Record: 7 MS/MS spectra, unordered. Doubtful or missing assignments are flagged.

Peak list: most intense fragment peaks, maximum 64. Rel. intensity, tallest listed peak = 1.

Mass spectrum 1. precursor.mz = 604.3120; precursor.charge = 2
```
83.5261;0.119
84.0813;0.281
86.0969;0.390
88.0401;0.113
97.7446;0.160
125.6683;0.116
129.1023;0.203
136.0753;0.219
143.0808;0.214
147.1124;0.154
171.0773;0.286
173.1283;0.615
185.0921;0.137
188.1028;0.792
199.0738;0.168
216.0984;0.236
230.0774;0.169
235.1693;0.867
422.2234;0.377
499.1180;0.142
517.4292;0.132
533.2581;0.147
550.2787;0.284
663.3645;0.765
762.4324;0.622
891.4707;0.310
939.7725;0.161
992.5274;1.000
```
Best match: NTTEVIQSTSK
Probability correct: 99%
PTMs: none; Molecular formula: C49H86N14O21
Annotation: imm(K-NH3) at 84.08 | imm(L/I) at 86.10 | y1-H2O at 129.10 | y1 at 147.11 | a2 at 188.10 | b2-NH3 at 199.07 | b2 at 216.10 | y4 at 422.22 | y5-NH3 at 533.26 | y5 at 550.28 | y6 at 663.36 | y7 at 762.43 | y8 at 891.47 | y9 at 992.53

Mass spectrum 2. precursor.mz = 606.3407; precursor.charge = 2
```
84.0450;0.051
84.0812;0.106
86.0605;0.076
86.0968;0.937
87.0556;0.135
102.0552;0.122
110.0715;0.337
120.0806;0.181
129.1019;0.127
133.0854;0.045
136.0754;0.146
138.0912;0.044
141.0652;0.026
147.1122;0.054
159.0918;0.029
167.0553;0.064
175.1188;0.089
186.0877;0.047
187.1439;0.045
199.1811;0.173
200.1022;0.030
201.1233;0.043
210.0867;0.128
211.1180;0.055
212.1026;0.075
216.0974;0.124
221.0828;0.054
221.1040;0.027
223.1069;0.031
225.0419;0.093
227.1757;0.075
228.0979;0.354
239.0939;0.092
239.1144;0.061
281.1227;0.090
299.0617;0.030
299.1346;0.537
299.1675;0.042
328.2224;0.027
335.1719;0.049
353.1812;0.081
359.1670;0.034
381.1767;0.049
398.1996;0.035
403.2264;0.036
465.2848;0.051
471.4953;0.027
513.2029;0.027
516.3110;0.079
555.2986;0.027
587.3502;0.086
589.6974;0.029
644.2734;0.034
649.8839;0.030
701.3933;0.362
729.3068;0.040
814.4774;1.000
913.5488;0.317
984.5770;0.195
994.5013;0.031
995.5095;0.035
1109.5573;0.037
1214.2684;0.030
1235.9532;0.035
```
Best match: (ac)-ANAVLNALVER
Probability correct: 70%
Competing matches: other, probability 30%
Annotation: imm(E-H2O) at 84.05 | a1 at 86.06 | imm(L/I) at 86.10 | imm(N) at 87.06 | imm(E) at 102.06 | y1 at 175.12 | internal NA at 186.09 | a2 at 200.10 | b2-H2O at 210.09 | b2 at 228.10 | b3-H2O at 281.12 | b3 at 299.13 | b4-NH3 at 381.18 | b4 at 398.20 | y3 at 403.23 | y4 at 516.31 | y5 at 587.35 | y6 at 701.39 | y7 at 814.48 | y8 at 913.55 | y9 at 984.58

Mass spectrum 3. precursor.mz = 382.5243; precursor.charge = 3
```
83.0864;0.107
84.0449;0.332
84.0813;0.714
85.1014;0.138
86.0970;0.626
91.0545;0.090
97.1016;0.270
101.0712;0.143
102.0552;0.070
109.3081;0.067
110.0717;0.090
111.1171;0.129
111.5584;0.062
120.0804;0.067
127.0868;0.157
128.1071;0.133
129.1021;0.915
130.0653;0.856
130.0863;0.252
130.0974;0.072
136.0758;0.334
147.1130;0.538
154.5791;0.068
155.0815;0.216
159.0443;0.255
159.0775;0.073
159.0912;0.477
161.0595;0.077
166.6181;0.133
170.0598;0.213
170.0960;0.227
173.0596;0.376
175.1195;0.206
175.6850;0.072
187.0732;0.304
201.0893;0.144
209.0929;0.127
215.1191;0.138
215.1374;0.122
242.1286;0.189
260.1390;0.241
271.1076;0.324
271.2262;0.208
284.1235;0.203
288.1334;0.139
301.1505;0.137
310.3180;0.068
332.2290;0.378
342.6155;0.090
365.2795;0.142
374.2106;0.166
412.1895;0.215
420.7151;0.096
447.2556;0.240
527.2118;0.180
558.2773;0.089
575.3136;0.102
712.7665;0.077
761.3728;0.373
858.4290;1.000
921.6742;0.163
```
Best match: WTPGEQN(deam)GKK
Probability correct: 99%
PTMs: deamidation on N7; Molecular formula: C50H76N14O17
Annotation: imm(E-H2O) at 84.04 | imm(K-NH3) at 84.08 | imm(Q) at 101.07 | imm(E) at 102.06 | y1-H2O at 129.10 | y1-NH3 at 130.09 | y1 at 147.11 | imm(W) at 159.09 | y3 2+ at 166.62 | a2 at 260.14 | internal PGE at 284.12 | b2 at 288.13 | internal N(deam)GK at 301.15 | y3 at 332.23 | y8-H2O 2+ at 420.72 | y4 at 447.26 | internal PGEQN(deam) at 527.21 | y5 at 575.31 | y7 at 761.37 | y8 at 858.43

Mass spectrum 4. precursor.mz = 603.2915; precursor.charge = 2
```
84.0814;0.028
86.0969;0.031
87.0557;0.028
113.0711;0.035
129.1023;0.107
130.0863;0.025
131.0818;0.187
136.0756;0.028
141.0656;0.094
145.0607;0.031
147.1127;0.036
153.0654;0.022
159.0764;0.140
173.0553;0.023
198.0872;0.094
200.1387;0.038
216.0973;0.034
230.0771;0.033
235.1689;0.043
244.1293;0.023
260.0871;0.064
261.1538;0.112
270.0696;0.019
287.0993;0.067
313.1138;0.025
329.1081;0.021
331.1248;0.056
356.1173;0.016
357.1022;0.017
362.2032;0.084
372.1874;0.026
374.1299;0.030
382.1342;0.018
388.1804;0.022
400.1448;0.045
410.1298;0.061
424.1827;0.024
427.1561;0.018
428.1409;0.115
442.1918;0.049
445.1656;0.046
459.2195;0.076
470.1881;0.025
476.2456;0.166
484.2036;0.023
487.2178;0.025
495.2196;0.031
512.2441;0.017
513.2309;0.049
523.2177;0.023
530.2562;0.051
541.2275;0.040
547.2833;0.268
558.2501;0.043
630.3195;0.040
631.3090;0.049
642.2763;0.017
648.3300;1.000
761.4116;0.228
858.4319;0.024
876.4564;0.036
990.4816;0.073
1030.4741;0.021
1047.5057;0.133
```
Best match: ASGN(deam)NITANTNK
Probability correct: 85%
Competing matches: ASGNN(deam)ITANTNK, probability 15%
Same sequence; the site is what is uncertain.
PTMs: deamidation on N4; Molecular formula: C47H80N16O21
Annotation (top candidate): imm(K-NH3) at 84.08 | imm(L/I) at 86.10 | imm(N) at 87.06 | y1-H2O at 129.10 | y1-NH3 at 130.09 | a2 at 131.08 | b2-H2O at 141.07 | internal SG at 145.06 | y1 at 147.11 | b2 at 159.08 | internal GN(deam) at 173.06 | b3-H2O at 198.09 | b3 at 216.10 | internal N(deam)N at 230.08 | y2-NH3 at 244.13 | internal SGN(deam) at 260.09 | y2 at 261.15 | internal GN(deam)N at 287.10 | b4-H2O at 313.11 | b4 at 331.12 | y3 at 362.20 | internal SGN(deam)N at 374.13 | internal TANT at 388.18 | b5-H2O at 427.16 | b5-NH3 at 428.14 | b5 at 445.17 | y4-NH3 at 459.22 | y4 at 476.25 | y5-NH3 at 530.26 | b6-NH3 at 541.23 | y5 at 547.28 | b6 at 558.25 | y6-H2O at 630.32 | y6-NH3 at 631.31 | b7-NH3 at 642.28 | y6 at 648.33 | y7 at 761.41 | y8-NH3 at 858.43 | y9 at 990.48 | y10-NH3 at 1030.47 | y10 at 1047.51

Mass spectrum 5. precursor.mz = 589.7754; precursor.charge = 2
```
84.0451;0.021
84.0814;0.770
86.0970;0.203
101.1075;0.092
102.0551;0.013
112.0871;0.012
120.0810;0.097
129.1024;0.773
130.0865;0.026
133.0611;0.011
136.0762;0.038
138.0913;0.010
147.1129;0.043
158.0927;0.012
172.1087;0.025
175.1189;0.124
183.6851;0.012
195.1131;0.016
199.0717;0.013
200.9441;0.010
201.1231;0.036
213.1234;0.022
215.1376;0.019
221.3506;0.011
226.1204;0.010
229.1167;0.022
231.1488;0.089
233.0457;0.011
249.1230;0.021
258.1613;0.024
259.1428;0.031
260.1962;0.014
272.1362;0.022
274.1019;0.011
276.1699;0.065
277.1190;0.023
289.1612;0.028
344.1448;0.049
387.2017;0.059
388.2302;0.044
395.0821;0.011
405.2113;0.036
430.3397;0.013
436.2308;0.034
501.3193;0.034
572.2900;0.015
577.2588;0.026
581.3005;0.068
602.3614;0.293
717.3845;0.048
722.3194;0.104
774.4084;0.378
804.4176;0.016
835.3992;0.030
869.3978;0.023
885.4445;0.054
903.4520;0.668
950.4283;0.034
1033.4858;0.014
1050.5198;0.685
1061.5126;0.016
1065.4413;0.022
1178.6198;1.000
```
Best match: IDDLGNN(deam)NFR
Probability correct: 40%
Competing matches: IDDLGN(deam)NNFR, probability 40%; other, probability 20%
Same sequence; the site is what is uncertain.
Annotation (top candidate): imm(L/I) at 86.10 | imm(R-NH3) at 112.09 | imm(F) at 120.08 | y1-NH3 at 158.09 | y1 at 175.12 | a2 at 201.12 | b2 at 229.12 | b3 at 344.14 | y3 at 436.23 | y6 at 722.32 | y7 at 835.40 | y8 at 950.43 | y9 at 1065.44

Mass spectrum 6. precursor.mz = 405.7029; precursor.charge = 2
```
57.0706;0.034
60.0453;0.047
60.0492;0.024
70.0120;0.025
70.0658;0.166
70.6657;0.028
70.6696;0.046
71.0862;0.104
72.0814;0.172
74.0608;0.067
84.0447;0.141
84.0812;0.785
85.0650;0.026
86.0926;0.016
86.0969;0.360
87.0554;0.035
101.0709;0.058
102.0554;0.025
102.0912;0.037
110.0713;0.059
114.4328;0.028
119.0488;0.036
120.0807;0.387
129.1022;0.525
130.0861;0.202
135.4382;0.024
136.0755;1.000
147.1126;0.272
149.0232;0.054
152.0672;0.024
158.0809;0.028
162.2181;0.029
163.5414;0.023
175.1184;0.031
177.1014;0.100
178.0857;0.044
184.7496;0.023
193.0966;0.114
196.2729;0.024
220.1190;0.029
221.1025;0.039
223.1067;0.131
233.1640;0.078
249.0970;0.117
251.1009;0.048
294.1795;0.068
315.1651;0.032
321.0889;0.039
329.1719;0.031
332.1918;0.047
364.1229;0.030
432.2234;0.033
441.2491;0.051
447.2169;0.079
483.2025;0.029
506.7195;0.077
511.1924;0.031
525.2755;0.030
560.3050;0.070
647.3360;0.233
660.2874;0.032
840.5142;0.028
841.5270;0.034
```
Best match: YSLN(deam)NAK
Probability correct: 99%
PTMs: deamidation on N4; Molecular formula: C35H55N9O13
Annotation: imm(S) at 60.05 | imm(K-NH3) at 84.08 | imm(L/I) at 86.10 | imm(N) at 87.06 | y1-H2O at 129.10 | y1-NH3 at 130.09 | imm(Y) at 136.08 | y1 at 147.11 | a2 at 223.11 | b2 at 251.10 | y3-NH3 at 315.17 | y3 at 332.19 | y4 at 447.22 | y5 at 560.31 | y6 at 647.34

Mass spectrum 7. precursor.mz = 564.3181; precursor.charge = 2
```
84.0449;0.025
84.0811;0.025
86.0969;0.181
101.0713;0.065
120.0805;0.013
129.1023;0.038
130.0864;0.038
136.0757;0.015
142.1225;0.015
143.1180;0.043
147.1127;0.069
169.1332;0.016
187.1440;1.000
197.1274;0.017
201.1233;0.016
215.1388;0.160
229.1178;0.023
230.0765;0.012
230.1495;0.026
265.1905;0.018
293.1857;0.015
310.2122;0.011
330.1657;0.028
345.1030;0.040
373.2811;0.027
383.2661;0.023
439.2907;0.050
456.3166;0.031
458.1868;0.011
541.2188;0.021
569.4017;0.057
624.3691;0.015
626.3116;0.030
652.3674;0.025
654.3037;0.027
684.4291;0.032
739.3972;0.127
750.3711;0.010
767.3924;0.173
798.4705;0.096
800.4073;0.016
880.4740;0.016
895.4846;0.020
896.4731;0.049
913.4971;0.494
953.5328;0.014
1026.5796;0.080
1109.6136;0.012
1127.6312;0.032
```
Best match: none found

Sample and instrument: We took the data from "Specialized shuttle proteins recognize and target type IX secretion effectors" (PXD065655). Biological source: Flavobacterium johnsoniae. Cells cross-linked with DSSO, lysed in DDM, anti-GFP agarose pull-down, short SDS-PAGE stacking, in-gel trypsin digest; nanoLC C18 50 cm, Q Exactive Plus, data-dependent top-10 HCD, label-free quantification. The peptides come from proteins digested with trypsin. Run on Q Exactive Plus. The software merged each recognised isotope cluster into one peak at charge 1.